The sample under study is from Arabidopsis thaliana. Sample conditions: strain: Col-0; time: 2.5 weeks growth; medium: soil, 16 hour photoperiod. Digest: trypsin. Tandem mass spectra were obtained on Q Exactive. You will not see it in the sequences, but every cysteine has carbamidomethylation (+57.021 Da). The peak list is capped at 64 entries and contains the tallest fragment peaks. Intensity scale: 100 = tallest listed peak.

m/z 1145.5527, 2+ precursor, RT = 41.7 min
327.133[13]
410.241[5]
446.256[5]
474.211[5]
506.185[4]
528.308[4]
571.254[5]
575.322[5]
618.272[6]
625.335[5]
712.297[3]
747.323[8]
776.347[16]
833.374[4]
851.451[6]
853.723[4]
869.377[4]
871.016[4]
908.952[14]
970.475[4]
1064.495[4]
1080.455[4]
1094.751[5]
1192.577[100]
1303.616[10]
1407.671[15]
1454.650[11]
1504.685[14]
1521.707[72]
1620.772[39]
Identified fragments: 446.256: y4; 851.451: y7; 1192.577: y10; 1407.671: y12; 1521.707: y13; 1620.772: y14; 908.952: y16++; 327.133: b2; 474.211: b3; 571.254: b4; 970.475: b8; 1303.616: y11-NH3; 1504.685: y13-NH3; 410.241: int PVVN; 625.335: int PVVNSQ; 747.323: int PEDYIE
Assignment: YYFPVVNSQPEDYIEVAEK, very strong, 99%
Molecular formula: C107H152N22O34 | Theoretical neutral mass: 2289.0841 Da | Precursor error: +2.9 ppm | Precursor neutral mass: 2289.091 Da | Residues whose order the peaks leave open: P10-D12, Y13-E15, V16-K19